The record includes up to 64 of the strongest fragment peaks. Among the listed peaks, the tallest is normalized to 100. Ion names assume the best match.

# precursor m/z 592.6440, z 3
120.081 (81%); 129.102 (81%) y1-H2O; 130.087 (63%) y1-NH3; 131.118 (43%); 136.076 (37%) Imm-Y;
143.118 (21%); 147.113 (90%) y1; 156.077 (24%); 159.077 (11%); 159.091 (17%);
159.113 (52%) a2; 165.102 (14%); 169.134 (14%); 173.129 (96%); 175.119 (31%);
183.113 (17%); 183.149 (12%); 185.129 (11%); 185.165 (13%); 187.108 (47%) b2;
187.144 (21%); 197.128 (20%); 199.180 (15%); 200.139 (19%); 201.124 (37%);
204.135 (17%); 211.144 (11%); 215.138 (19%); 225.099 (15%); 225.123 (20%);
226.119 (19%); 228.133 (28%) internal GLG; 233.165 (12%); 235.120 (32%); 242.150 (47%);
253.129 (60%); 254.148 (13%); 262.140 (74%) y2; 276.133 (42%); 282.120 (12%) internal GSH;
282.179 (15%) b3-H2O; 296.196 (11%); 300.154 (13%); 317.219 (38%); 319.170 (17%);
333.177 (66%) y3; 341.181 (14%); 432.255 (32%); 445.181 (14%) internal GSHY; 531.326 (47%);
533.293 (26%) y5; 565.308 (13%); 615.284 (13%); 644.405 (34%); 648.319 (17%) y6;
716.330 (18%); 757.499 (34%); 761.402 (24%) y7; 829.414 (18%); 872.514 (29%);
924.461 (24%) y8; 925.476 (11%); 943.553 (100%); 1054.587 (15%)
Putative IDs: {"VSITGLGSHYIDTVADK": "99%"}
Calculated mass: 1774.9101 Da | Error: +0.0 ppm | Share of listed intensity explained: 34% | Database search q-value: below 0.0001 | Protein match: Putative glucose-6-phosphate 1-epimerase (PMI1505, B4EXT8) | Observed mass: 1774.910 Da | Order not fixed by the main ion series: V1-S2, I3-H9, T13-V14
Probably co-isolated: IQADLIVIGSR (2+), giving y1 175.119, b2 242.150, y3 319.170, y4 432.255, y5 531.326, y6 644.405, y8 872.514, y9 943.553

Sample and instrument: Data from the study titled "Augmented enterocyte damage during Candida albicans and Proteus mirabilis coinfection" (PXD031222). The study covers Candida albicans and Proteus mirabilis HI4320. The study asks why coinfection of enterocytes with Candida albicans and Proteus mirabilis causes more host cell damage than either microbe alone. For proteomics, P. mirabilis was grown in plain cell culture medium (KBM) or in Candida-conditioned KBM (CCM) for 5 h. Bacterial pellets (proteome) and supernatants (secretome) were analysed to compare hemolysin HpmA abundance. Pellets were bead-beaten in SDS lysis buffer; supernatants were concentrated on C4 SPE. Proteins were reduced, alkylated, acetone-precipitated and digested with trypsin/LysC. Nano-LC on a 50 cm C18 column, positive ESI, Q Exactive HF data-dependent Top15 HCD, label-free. Recorded for this sample: strain: HI4320; medium: KBM cell culture medium; treatment: none (unconditioned medium); time: 5 h. The peptides come from proteins digested with trypsin. These spectra were measured on Q Exactive HF.